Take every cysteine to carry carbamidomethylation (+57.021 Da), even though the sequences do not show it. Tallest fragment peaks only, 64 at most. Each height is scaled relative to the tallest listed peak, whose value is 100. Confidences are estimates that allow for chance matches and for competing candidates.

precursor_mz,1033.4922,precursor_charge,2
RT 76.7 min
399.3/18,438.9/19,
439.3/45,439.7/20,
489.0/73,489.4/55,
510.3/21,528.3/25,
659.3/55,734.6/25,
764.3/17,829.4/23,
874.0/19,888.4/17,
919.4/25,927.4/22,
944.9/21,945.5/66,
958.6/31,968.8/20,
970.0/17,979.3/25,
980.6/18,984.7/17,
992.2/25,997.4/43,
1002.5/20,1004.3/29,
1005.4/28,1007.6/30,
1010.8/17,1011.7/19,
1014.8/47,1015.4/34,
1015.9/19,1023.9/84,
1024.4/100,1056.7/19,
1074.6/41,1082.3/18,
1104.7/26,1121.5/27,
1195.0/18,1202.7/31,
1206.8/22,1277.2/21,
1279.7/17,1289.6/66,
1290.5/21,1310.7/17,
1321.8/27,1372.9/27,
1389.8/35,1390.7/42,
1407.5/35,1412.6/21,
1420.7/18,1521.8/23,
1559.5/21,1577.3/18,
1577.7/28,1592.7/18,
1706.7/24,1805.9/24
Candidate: QMLTAMTSQEGTQGIEVNK
Posterior probability: 99%
Modified residues: none | Monoisotopic mass: 2064.9820 Da | Explained intensity: 40% | Backbone bonds with an ion: 13 of 18 | Protein: Methyltransferase (AB1Y20_017901, A0AB34JLY3) | Protein's organism: Prymnesium parvum | Neutral mass: 2064.970 Da
Matched peaks:
  489.0 y4
  528.3 b5-NH3
  659.3 y6
  888.4 y8
  927.4 y9-H2O
  945.5 y9
  1024.4 precursor-H2O++
  1074.6 y10
  1121.5 b10
  1202.7 y11
  1279.7 b12
  1289.6 y12
  1290.5 y12 isotope
  1390.7 y13
  1407.5 b13
  1521.8 y14
  1577.7 b15
  1592.7 y15
  1706.7 b16
  1805.9 b17

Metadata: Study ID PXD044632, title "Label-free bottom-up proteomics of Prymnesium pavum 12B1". The sample derives from Prymnesium parvum. Experimental condition: strain: 12B1; material: lyophilized cell pellet; extract: tryptic peptides (urea/SDS lysate). Proteins were subjected to digestion with trypsin. Instrument = Orbitrap Fusion; fragmentation = CID. Low-resolution MS/MS; allow 0.5 m/z on fragment masses.